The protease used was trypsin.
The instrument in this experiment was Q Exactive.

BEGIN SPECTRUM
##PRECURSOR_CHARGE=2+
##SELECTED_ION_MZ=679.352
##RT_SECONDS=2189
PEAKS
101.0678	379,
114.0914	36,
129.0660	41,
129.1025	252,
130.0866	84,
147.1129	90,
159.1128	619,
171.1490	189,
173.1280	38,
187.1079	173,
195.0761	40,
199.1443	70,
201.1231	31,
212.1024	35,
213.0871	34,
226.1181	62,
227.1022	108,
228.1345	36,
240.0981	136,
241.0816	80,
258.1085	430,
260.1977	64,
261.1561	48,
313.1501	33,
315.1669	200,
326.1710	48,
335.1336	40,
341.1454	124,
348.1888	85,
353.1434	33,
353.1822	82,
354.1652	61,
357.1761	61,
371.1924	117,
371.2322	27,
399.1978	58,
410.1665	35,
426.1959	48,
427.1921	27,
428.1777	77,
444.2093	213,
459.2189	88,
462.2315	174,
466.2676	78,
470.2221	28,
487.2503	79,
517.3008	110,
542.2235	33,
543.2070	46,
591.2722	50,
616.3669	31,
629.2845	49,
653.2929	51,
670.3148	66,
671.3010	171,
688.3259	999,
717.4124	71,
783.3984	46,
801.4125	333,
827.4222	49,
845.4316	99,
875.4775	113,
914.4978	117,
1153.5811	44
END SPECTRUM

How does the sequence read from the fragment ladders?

The precursor appears at m/z 679.352 with charge 2+; its neutral mass is 1356.689 Da.

From a start of water plus a proton (19.018), the y ions read from the C-terminal end:
y1 147.1129: +128.0951 = K
y2 261.1561: +114.0432 = N
y3 348.1888: +87.0327 = S
y4 462.2315: +114.0427 = N
y5 591.2722: +129.0407 = E
y6 688.3259: +97.0537 = P
y7 801.4125: +113.0866 = L/I
y8 914.4978: +113.0853 = L/I
From the end of the y ladder to the whole peptide (MH+): 443.20 = a gap that this step does not resolve

Series: b; read from: N-terminus; start: a proton (1.007):
b2 187.1079: +186.1006 = a gap that may be S + V (this step gives no order)
b3 315.1669: +128.0590 = Q
b4 444.2093: +129.0424 = E

The steps fix [186.1006 Da]QELLPENSNK, where a mass stands for residues that they leave open. I and L are not distinguished.

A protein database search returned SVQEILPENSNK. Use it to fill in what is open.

186.1006 = SV (calculated 186.100)
Peptide mass: 1356.689 Da (calculated).

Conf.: firm
Annotation: 129.1025 y(1)-H2O | 130.0866 y(1)-NH3 | 147.1129 y(1) | 159.1128 a(2) | 187.1079 b(2) | 227.1022 int PE | 228.1345 int VQ | 240.0981 int QE-H2O | 258.1085 int QE | 261.1561 y(2) | 315.1669 b(3) | 341.1454 int PEN | 348.1888 y(3) | 353.1822 int QEI-H2O | 357.1761 int VQE | 371.1924 int QEI | 426.1959 b(4)-H2O | 428.1777 int PENS | 444.2093 b(4) | 462.2315 y(4) | 542.2235 int PENSN | 591.2722 y(5) | 670.3148 y(6)-H2O | 671.3010 y(6)-NH3 | 688.3259 y(6) | 783.3984 y(7)-H2O | 801.4125 y(7) | 914.4978 y(8) | 1153.5811 y(10)-H2O